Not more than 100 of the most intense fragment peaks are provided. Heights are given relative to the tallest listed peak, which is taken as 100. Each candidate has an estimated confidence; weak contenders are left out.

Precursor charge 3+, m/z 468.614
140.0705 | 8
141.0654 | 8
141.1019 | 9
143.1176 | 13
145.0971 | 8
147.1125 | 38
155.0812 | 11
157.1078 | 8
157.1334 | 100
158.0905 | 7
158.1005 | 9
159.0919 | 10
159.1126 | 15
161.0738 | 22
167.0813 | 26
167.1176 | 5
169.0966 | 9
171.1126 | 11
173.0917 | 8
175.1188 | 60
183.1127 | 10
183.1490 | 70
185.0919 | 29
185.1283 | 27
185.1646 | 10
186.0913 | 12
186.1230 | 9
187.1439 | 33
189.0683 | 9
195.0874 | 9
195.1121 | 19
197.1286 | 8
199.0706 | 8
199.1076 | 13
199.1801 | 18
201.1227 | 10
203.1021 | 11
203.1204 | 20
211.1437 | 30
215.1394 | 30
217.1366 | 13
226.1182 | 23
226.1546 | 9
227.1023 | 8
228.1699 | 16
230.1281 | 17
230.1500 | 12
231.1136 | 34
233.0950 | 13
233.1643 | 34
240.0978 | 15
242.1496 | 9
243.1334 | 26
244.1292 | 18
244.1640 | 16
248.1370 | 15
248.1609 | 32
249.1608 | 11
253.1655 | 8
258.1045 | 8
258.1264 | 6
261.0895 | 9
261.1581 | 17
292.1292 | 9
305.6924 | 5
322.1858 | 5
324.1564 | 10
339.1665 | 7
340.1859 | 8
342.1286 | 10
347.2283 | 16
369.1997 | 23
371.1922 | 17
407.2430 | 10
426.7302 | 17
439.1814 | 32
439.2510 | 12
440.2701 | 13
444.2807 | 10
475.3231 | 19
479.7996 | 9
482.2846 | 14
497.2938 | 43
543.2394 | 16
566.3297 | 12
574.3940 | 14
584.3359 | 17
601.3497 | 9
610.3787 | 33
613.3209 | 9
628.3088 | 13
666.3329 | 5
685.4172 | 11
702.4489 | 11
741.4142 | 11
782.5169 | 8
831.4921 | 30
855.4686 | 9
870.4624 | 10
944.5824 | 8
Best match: ALQFLEQVKVTK
ID confidence: 0.99
Lower-ranked matches: n/a
Modifications: none
Monoisotopic mass: 1402.8184 Da
Cleavages seen: 9 of 11
Neutral mass: 1402.820 Da
Stretches of unproven order: A1-L2, Q3-F4
Ions assigned: y1 (147.1125), a2 (157.1334), b2-H2O (167.1176), b2 (185.1283), y2-H2O (230.1500), y2 (248.1609), y3 (347.2283), int(LEQ) (371.1922), y7-H2O++ (407.2430), y4 (475.3231), y5 (574.3940), y10-H2O++ (601.3497), y6-NH3 (685.4172), y6 (702.4489), y7 (831.4921), y8 (944.5824)

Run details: The sample was taken from Equus caballus. Plasma lysed in Na2CO3 with inhibitors, sonicated, urea/thiourea denatured, reduced (DTT), alkylated (iodoacetamide), Lys-C/trypsin digested, lipids precipitated with formic acid, desalted; processed in batches of 12; LC-MS/MS on Orbitrap (Exactive Plus / Exploris 480). enzyme=trypsin. The fragmentation method was HCD.